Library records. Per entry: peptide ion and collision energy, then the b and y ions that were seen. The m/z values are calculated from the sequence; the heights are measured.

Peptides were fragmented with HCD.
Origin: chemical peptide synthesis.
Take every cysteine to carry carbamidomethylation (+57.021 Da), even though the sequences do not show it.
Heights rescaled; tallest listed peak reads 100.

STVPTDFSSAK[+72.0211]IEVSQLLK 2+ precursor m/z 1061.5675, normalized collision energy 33
[147.113, 24] y1,
[189.087, 31] b2,
[260.197, 31] y2,
[288.155, 4] b3,
[373.281, 26] y3,
[501.340, 23] y4,
[588.372, 92] y5,
[687.440, 42] y6,
[816.483, 84] y7,
[917.993, 50] y16^2+,
[929.567, 78] y8,
[967.528, 7] y17^2+,
[1129.683, 83] y9,
[1200.720, 59] y10,
[1287.752, 71] y11,
[1374.784, 100] y12,
[1521.852, 42] y13,
[1636.879, 28] y14,
[1737.927, 19] y15,
[1834.980, 38] y16

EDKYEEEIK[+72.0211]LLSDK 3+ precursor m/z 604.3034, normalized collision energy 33
[147.113, 24] y1,
[175.090, 1] y3^2+,
[231.632, 1] y4^2+,
[245.077, 2] b2,
[262.140, 23] y2,
[288.174, 2] y5^2+,
[349.172, 86] y3,
[373.172, 4] b3,
[388.232, 13] y6^2+,
[444.774, 10] y7^2+,
[462.256, 75] y4,
[536.235, 6] b4,
[575.340, 100] y5,
[618.785, 1] b9^2+,
[665.278, 9] b5,
[775.456, 94] y6,
[783.917, 1] y12^2+,
[794.320, 12] b6,
[841.430, 2] y13^2+,
[888.540, 22] y7,
[923.363, 24] b7,
[1017.583, 6] y8,
[1036.447, 20] b8,
[1146.625, 2] y9,
[1236.563, 4] b9,
[1275.668, 1] y10,
[1349.647, 1] b10,
[1438.731, 1] y11

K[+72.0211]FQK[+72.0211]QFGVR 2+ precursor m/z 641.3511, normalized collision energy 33
[175.119, 22] y1,
[274.187, 3] y2,
[331.209, 20] y3,
[348.192, 20] b2,
[403.730, 1] y6^2+,
[467.759, 2] y7^2+,
[476.250, 19] b3,
[478.277, 25] y4,
[541.293, 1] y8^2+,
[606.336, 30] y5,
[676.366, 4] b4,
[804.425, 2] b5,
[806.452, 52] y6,
[934.510, 100] y7,
[951.493, 1] b6,
[1081.579, 48] y8

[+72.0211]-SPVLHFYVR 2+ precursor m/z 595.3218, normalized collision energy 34
[160.060, 3] b1,
[175.119, 72] y1,
[257.113, 46] b2,
[274.187, 5] y2,
[356.182, 31] b3,
[361.193, 25] y5^2+,
[417.735, 16] y6^2+,
[437.251, 13] y3,
[467.269, 5] y7^2+,
[469.266, 4] b4,
[515.795, 34] y8^2+,
[584.319, 54] y4,
[606.325, 4] b5,
[721.378, 100] y5,
[753.393, 4] b6,
[834.462, 81] y6,
[933.531, 26] y7,
[1030.583, 14] y8

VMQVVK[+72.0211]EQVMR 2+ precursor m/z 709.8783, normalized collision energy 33
[175.119, 34] y1,
[231.116, 16] b2,
[306.159, 9] y2,
[359.175, 46] b3,
[405.228, 7] y3,
[458.243, 10] b4,
[533.286, 16] y4,
[662.329, 36] y5,
[862.445, 66] y6,
[961.514, 100] y7,
[1060.582, 68] y8,
[1188.641, 41] y9

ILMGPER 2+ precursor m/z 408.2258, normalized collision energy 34
[175.119, 44] y1,
[227.175, 16] b2,
[401.214, 5] y3,
[458.236, 40] y4,
[589.276, 100] y5,
[702.360, 29] y6